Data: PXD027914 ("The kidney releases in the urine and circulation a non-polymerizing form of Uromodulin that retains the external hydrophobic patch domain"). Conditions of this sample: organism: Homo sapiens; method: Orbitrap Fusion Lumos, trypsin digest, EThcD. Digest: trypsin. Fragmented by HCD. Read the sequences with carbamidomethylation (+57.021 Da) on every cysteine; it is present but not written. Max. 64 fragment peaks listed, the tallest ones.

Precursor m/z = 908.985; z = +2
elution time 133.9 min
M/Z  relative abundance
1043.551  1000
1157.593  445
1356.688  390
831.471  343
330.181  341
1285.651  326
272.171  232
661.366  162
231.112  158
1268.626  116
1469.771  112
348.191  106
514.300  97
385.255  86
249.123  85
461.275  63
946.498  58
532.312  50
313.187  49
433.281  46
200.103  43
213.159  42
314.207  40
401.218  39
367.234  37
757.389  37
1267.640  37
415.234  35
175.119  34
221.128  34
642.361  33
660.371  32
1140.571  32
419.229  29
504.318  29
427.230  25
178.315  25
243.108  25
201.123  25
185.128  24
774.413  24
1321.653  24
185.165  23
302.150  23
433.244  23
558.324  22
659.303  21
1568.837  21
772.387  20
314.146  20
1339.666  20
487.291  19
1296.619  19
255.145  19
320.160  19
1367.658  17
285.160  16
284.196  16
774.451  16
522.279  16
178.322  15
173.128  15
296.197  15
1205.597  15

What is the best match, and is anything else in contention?
FTVLAQNPDGIFEIPR (0.99)

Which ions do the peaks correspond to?
173.128 is int. TV-CO, 175.119 is y1, 185.128 is int. LA, 185.165 is int. VL-CO, 200.103 is int. AQ, 201.123 is int. TV, 213.159 is int. VL, 221.128 is a2, 231.112 is b2-H2O, 243.108 is int. QN, 249.123 is b2, 255.145 is y2-NH3, 272.171 is y2, 284.196 is int. VLA, 296.197 is int. TVL-H2O, 313.187 is int. LAQ, 314.146 is int. AQN, 314.207 is int. TVL, 330.181 is b3-H2O, 348.191 is b3, 385.255 is y3, 427.230 is int. LAQN, 433.281 is a4, 461.275 is b4, 504.318 is a5, 514.300 is y4, 522.279 is y9^2, 532.312 is b5, 642.361 is b6-H2O, 659.303 is int. PDGIFE, 660.371 is b6, 661.366 is y5, 757.389 is b7-NH3, 774.413 is b7, 774.451 is y6, 831.471 is y7, 946.498 is y8, 1043.551 is y9, 1140.571 is y10-NH3, 1157.593 is y10, 1267.640 is y11-H2O, 1268.626 is y11-NH3, 1285.651 is y11, 1339.666 is y12-NH3, 1356.688 is y12, 1469.771 is y13, 1568.837 is y14

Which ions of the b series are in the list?
b2, b3, b4, b5, b6 and b7.